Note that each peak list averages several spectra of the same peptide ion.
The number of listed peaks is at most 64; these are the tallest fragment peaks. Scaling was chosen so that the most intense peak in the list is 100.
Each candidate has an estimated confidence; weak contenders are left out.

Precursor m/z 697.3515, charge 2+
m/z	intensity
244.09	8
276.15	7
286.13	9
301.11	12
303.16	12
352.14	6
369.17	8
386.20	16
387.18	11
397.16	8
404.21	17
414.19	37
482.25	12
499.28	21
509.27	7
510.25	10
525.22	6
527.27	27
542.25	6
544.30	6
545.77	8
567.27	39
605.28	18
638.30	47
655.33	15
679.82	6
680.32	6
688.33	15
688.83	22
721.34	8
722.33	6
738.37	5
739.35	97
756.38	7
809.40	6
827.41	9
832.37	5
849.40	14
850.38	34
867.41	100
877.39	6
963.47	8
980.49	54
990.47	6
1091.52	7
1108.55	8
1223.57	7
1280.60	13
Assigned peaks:
244.09 → DQ internal
276.15 → y2
286.13 → b3
301.11 → GDQ internal
386.20 → y3-H2O
387.18 → y3-NH3
397.16 → b4-NH3
404.21 → y3
414.19 → b4
499.28 → a5
509.27 → b5-H2O
510.25 → b5-NH3
527.27 → b5
545.77 → y9-H2O++
567.27 → y4
638.30 → y5
655.33 → b6
688.33 → prec-H2O++
688.83 → prec-NH3++
721.34 → y6-H2O
722.33 → y6-NH3
738.37 → b7-H2O
739.35 → y6
756.38 → b7
809.40 → b8-H2O
827.41 → b8
849.40 → y7-H2O
850.38 → y7-NH3
867.41 → y7
963.47 → y8-NH3
980.49 → y8
990.47 → b9
1091.52 → y9-NH3
1108.55 → y9
1223.57 → y10
1280.60 → y11
Sequence: LGDQLQTAYQEK
Reliability: 0.99
Monoisotopic mass: 1392.6885 Da
Bonds covered: 10 of 11

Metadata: Species: Zea mays. Frag. method: CID.